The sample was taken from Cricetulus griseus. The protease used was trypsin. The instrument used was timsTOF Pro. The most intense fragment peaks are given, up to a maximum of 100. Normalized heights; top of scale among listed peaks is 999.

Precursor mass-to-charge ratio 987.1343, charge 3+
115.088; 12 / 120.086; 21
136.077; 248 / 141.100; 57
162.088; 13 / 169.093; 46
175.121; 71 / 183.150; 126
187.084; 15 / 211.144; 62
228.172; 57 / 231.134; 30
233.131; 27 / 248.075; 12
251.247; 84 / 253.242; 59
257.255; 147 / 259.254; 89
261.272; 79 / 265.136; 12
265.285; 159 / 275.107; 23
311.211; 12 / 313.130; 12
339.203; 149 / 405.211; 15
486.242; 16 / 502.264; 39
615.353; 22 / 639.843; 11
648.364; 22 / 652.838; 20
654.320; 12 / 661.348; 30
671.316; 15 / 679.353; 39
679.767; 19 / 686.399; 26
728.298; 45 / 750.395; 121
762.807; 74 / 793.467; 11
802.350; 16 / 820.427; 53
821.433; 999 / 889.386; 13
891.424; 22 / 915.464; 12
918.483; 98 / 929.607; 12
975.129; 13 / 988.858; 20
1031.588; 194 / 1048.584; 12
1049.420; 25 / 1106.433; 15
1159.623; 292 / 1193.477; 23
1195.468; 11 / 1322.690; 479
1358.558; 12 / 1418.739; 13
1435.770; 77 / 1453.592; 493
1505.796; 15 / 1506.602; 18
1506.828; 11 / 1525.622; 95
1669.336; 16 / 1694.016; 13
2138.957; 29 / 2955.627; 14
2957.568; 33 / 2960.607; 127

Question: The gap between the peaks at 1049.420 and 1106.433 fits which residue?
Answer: The gap equals 57.013 and corresponds to glycine (G), which has a residue mass of 57.021.

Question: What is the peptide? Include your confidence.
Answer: (+304.21)-TASDAAPLQYLAPYSGC(+57.02)SMGEYFR
Confidence: 99%

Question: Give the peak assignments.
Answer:
  136.077 imm Y
  175.121 y1
  183.150 internal PL-CO
  211.144 internal PL
  339.203 internal PLQ
  405.211 internal LQY
  502.264 internal PLQY
  615.353 internal PLQYL
  661.348 b4-H2O
  671.316 y5
  679.353 b4
  750.395 b5
  762.807 y13²⁺
  802.350 y6
  821.433 b6
  889.386 y7
  918.483 b7
  1031.588 b8
  1049.420 y8
  1106.433 y9
  1159.623 b9
  1193.477 y10
  1322.690 b10
  1418.739 b11-NH3
  1435.770 b11
  1453.592 y12
  1506.602 y13-H2O
  1506.828 b12
  2138.957 y18

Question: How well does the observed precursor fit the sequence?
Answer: Calculation gives m/z 987.1357, hence an error of -1.4 ppm.

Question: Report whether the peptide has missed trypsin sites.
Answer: The peptide contains none.

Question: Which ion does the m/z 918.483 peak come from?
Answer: Assignment for m/z 918.483: b7, i.e. the first 7 residues (TASDAAP), charge 1+.